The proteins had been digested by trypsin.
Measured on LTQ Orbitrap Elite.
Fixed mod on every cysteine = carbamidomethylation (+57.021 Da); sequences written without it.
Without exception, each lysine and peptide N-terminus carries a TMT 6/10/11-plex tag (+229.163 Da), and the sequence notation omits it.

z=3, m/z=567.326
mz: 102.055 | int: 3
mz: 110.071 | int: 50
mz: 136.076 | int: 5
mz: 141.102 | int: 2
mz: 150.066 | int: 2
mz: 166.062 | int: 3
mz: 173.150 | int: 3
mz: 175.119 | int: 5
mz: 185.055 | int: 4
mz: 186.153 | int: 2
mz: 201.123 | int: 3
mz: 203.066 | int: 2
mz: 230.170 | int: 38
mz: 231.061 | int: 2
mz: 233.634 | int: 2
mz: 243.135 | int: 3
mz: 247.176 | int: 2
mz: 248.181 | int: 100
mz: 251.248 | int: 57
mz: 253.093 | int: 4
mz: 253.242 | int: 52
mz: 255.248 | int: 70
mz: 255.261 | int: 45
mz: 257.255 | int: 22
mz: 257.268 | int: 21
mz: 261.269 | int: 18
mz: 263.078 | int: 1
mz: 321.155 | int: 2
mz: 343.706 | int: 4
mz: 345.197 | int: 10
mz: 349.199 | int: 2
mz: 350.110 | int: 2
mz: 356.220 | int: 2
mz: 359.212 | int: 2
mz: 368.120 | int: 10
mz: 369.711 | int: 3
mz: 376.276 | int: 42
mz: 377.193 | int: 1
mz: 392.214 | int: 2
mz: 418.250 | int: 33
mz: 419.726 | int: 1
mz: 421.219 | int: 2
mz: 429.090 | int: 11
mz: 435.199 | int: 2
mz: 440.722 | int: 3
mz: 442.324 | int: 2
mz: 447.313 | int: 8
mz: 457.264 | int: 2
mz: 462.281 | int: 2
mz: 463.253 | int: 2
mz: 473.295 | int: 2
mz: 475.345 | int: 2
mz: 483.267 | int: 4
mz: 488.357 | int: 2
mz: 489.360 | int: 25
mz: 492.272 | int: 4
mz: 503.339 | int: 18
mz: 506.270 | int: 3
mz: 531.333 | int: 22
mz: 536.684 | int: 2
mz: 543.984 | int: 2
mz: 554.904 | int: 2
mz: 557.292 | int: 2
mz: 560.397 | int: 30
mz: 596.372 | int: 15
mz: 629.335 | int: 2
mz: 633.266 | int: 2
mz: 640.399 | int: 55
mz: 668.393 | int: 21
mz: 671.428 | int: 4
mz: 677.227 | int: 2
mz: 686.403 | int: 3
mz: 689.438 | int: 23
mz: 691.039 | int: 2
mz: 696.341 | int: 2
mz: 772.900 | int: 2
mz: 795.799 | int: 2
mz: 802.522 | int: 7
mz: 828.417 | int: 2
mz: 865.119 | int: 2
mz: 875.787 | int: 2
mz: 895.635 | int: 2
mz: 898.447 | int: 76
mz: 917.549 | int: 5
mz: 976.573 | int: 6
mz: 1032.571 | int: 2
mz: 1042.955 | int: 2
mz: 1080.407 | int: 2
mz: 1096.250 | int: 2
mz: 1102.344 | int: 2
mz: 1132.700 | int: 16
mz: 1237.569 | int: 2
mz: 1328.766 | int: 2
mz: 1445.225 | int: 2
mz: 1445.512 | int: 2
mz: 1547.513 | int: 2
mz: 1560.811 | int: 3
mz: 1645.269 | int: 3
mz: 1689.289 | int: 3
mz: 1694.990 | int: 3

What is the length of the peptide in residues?
It has 11 residues.

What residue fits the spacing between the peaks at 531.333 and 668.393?
The match is histidine (H): gap 137.060, residue mass 137.059.

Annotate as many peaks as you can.
376.276 y1 +K, 489.360 y2 +L, 560.397 y3 +A, 689.438 y4 +E, 802.522 y5 +I, 917.549 y6 +D, 1032.571 y7 +N(deam), 418.250 b2 +TS, 531.333 b3 +I, 668.393 b4 +H, 392.214 b5(2+) +N(deam), 898.447 b6 +D, 506.270 b7(2+) +I, 671.428 y4-H2O, 440.722 b6-H2O(2+), 503.339 a3, 640.399 a4, 368.120 int(HN(deam)D), 102.055 immonium E, 110.071 immonium H, 230.170 cleaved tag

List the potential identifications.
TSIHN(deam)DIEALK
Estimated confidence: 99%
Runners-up: n/a

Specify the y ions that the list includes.
y1, y2, y3, y4, y5, y6 and y7.